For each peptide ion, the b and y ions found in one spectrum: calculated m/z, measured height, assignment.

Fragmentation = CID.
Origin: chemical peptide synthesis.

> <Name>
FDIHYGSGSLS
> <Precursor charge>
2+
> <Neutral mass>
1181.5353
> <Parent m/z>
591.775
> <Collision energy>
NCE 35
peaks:
539.254 1000 [b10^2]
964.416 896 [b9]
482.712 312 [b9^2]
670.304 208 [y7]
513.246 195 [b4]
507.241 182 [y6]
1077.500 156 [b10]
676.309 130 [b5]
920.447 130 [y9]
807.363 117 [y8]
263.103 104 [b2]
820.362 104 [b7]
877.384 104 [b8]
219.134 78 [y2]
733.330 78 [b6]
376.187 39 [b3]
460.727 39 [y9^2]
450.219 26 [y5]
1035.474 26 [y10]
363.187 13 [y4]

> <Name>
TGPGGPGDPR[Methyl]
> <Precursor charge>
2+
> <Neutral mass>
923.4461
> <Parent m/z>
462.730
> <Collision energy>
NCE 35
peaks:
286.187 1000 [y2]
383.696 820 [y8^2]
639.273 700 [b8]
555.289 210 [y5]
612.310 90 [y6]
412.206 60 [y9^2]
370.172 50 [b5]
313.151 40 [b4]
669.331 30 [y7]
189.135 20 [y1]
766.384 10 [y8]

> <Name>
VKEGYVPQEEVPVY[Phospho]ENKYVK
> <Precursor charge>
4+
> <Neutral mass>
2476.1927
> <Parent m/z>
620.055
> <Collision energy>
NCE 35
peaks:
601.285 1000 [y14^3]
676.366 240 [b6]
901.478 210 [b8]
788.868 110 [y12^2]
610.292 80 [y9^2]
634.308 70 [y15^3]
780.425 70 [y6]
577.298 60 [b5]
659.826 60 [y10^2]
724.347 60 [y11^2]
750.684 50 [y18^3]
451.243 30 [b8^2]
580.285 30 [b10^2]
338.687 20 [b6^2]
407.197 20 [y9^3]
515.764 20 [b9^2]
744.680 20 [b18^3]
793.382 20 [y19^3]
852.898 20 [y13^2]
387.213 10 [b7^2]
526.248 10 [y12^3]
678.346 10 [b12^2]

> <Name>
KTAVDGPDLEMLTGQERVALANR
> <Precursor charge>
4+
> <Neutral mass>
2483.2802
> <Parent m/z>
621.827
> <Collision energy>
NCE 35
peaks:
557.310 1000 [y10^2]
607.834 640 [y11^2]
664.376 580 [y12^2]
729.896 440 [y13^2]
686.345 390 [b13^2]
579.279 250 [b11^2]
671.342 220 [b19^3]
647.663 210 [b18^3]
513.759 200 [b10^2]
635.821 160 [b12^2]
486.933 140 [y13^3]
786.069 140 [y22^3]
794.417 140 [y14^2]
473.283 130 [y4]
709.037 130 [b20^3]
544.320 120 [y5]
1026.510 120 [b10]
970.991 110 [b18^2]
784.384 100 [b8]
528.799 90 [y9^2]
400.255 80 [b4]
529.947 80 [y14^3]
360.199 70 [y3]
515.282 70 [b5]
464.770 60 [y8^2]
605.984 60 [y16^3]
638.335 60 [y17^3]
897.468 60 [b9]
921.457 60 [b17^2]
443.253 50 [y12^3]
449.237 50 [b9^2]
714.856 50 [b14^2]
567.642 40 [y15^3]
614.640 40 [b17^3]
643.389 40 [y6]
657.342 40 [y18^3]
732.716 40 [b21^3]
770.730 40 [b22^3]
272.664 30 [y5^2]
695.685 30 [y19^3]
728.707 30 [y20^3]
752.386 30 [y21^3]
778.885 30 [b15^2]
843.406 30 [b16^2]
1006.510 30 [b19^2]
392.695 20 [b8^2]
799.490 20 [y7]
850.959 20 [y15^2]
1157.551 20 [b11]
289.162 10 [y2]
928.532 10 [y8]

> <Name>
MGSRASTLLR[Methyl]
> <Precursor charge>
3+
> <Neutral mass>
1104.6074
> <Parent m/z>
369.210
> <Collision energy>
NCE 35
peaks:
487.791 1000 [y9^2]
459.247 60 [b9^2]
302.219 30 [y2]
415.303 20 [y3]
189.135 10 [y1]
503.239 10 [b5]
516.350 10 [y4]

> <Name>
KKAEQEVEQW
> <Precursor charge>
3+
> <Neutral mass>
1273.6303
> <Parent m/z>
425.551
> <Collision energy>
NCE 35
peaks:
535.777 1000 [b9^2]
471.748 180 [b8^2]
205.097 130 [y1]
407.227 40 [b7^2]
462.198 10 [y3]